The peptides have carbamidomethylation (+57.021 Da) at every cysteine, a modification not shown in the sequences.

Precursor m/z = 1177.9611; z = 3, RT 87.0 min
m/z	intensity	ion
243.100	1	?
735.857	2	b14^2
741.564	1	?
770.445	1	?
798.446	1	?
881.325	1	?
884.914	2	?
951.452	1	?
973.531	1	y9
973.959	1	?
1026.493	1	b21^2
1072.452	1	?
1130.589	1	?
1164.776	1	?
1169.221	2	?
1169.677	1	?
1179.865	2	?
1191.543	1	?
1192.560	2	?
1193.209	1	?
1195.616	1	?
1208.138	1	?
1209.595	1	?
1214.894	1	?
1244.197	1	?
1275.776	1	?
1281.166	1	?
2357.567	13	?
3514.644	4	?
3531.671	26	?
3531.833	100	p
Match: FSGASHGFIVGHICPEAAVGGPIALIQNGDIISVK
Match probability: 60%
Observed mass: 3530.861 Da

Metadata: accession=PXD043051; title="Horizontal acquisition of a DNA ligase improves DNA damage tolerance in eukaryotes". This one is from Adineta vaga. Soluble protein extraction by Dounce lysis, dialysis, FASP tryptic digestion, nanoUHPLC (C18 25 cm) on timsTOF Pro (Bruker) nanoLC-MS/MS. Sample conditions: material: whole animal soluble protein extract. The digestion used trypsin. The peptides were measured on timsTOF Pro.